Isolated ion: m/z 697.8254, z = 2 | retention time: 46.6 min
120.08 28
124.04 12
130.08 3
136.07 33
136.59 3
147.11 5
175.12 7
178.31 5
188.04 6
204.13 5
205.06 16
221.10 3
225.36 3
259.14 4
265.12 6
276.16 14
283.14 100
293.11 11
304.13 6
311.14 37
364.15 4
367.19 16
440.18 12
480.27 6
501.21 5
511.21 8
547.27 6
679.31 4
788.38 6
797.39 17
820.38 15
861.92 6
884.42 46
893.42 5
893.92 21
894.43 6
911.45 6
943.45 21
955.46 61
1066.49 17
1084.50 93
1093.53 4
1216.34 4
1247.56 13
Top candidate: FYQ(deam)ASTSELYGK (0.99)
Error: -2.8 ppm
Matched intensity: 74%
Bonds covered: 9 of 11
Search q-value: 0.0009
Residues whose order the peaks leave open: T6-E8
Ion assignments: 120.08 F immonium; 130.08 y1-NH3; 136.07 Y immonium; 147.11 y1; 204.13 y2; 265.12 internal YQ(deam)-CO; 283.14 a2; 293.11 internal YQ(deam); 311.14 b2; 364.15 internal YQ(deam)A; 367.19 y3; 440.18 b3; 480.27 y4; 511.21 b4; 797.39 y7; 884.42 y8; 955.46 y9; 1066.49 y10-H2O; 1084.50 y10; 1247.56 y11

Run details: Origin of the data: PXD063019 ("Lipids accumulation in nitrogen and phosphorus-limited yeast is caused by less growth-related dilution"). The study covers Yarrowia lipolytica and Rhodotorula toruloides. Protein digestion was performed with trypsin. Fragmentation mode: HCD.